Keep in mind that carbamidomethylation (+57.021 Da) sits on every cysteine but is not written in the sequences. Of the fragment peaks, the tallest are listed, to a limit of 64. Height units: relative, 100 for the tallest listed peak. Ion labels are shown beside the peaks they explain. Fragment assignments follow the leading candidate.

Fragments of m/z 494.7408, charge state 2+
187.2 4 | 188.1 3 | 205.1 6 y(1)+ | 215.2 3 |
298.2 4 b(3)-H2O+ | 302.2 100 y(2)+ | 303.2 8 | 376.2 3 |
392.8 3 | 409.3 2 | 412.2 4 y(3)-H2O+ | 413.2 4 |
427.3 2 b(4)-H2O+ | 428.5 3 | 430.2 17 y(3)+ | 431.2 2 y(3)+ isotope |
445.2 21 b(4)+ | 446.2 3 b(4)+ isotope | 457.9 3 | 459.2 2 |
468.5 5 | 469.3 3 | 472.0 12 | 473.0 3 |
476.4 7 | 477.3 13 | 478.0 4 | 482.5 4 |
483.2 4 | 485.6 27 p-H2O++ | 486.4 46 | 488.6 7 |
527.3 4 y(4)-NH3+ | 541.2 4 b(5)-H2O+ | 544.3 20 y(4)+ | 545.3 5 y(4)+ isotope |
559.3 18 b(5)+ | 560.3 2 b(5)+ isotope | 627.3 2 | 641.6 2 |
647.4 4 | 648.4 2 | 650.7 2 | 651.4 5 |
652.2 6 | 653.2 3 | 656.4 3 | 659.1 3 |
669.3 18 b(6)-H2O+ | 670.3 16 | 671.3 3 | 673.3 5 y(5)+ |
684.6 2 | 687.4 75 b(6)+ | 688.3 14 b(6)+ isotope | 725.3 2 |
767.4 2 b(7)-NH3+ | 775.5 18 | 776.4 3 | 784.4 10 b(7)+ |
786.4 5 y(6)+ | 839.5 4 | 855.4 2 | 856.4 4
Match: TTIENQPW (99%)
Calculated mass: 987.4662 Da; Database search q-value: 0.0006; Species: Homo sapiens; Precursor neutral mass: 987.467 Da

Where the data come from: Taxonomy: Homo sapiens. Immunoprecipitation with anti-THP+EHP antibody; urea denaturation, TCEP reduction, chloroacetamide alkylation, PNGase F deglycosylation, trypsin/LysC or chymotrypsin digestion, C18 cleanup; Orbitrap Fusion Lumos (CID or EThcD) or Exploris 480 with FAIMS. Sample conditions: method: Orbitrap Fusion Lumos, chymotrypsin digest, CID. The digest was prepared with chymotrypsin. The experiment used CID for fragmentation. Fragment tolerance: 0.5 m/z.